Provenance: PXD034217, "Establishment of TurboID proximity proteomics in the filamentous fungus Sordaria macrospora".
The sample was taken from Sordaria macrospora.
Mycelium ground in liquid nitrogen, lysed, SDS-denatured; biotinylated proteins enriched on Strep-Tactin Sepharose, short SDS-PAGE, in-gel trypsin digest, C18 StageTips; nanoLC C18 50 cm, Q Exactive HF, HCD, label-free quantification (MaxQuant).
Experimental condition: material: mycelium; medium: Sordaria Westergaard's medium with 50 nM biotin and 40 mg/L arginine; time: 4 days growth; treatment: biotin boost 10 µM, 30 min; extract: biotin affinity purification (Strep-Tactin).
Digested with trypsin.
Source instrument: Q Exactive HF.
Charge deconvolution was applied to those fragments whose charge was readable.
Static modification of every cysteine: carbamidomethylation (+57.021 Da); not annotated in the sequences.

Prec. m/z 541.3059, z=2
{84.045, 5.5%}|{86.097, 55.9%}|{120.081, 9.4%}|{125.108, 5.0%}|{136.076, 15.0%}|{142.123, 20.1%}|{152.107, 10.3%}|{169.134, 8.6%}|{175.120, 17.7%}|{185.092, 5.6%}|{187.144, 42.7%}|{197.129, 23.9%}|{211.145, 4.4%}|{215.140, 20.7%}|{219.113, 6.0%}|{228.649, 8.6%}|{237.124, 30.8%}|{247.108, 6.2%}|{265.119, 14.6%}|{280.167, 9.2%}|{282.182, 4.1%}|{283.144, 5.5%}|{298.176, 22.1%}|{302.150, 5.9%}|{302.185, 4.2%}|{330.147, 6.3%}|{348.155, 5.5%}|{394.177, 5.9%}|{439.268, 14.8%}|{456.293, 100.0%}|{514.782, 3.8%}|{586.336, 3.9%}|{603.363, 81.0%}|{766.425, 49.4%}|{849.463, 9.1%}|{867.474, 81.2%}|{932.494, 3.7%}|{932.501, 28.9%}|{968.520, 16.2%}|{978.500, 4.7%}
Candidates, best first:
- LTTYFPLAR	0.99
Modified residues: none
Molecular formula: C52H80N12O13
Theoretical neutral mass: 1080.5968 Da
Bonds covered: 6 of 8
Source protein: Uncharacterized protein (SMACR_01282, A0A8S8ZXI4)
Protein positions: 616-624
Organism: Sordaria macrospora
Observed mass: 1080.597 Da
Stretches of unproven order: P6-A8
Ion assignments: 86.097 = imm(L/I), 120.081 = imm(F), 136.076 = imm(Y), 175.120 = y1, 187.144 = a2, 197.129 = b2-H2O, 211.145 = int. PL, 215.140 = b2, 228.649 = y4++, 237.124 = int. TY-CO, 247.108 = int. TY-H2O, 265.119 = int. TY, 282.182 = int. PLA, 298.176 = b3-H2O, 302.185 = y5++, 439.268 = y4-NH3, 456.293 = y4, 586.336 = y5-NH3, 603.363 = y5, 766.425 = y6, 849.463 = y7-H2O, 867.474 = y7, 968.520 = y8